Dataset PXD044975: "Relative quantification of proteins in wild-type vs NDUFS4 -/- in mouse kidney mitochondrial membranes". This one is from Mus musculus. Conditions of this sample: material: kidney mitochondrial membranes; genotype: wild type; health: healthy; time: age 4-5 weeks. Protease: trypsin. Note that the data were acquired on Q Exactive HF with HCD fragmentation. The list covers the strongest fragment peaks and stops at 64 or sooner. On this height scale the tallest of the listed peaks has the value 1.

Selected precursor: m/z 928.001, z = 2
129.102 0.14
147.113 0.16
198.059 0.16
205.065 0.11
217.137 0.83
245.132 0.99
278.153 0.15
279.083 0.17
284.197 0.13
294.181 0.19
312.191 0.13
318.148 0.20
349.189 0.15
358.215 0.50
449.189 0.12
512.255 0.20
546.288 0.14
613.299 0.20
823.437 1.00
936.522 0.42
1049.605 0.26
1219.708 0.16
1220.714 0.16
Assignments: 147.113 y1, 278.153 y2, 349.189 y3, 512.255 y4, 613.299 y5, 823.437 y7, 936.522 y8, 1049.605 y9, 1219.708 y11, 245.132 b2, 358.215 b3, 129.102 y1-H2O, 217.137 a2, 205.065 internal M(+15.99)G, 279.083 internal MM(+15.99), 284.197 internal GLL, 294.181 internal PLT-H2O, 312.191 internal PLT, 318.148 internal M(+15.99)GL, 449.189 internal LMM(+15.99)G, 546.288 internal PLTYA, 1220.714 y11 13C
Shortlist: {"MLLMM(+15.99)GLLLPLTYAMK": 0.80, "MLLM(+15.99)MGLLLPLTYAMK": 0.20}
The doubt is over which residue is modified.
Protein match: Cytochrome c1, heme protein, mitochondrial (Cyc1, Q9D0M3)
Protein positions: 292-307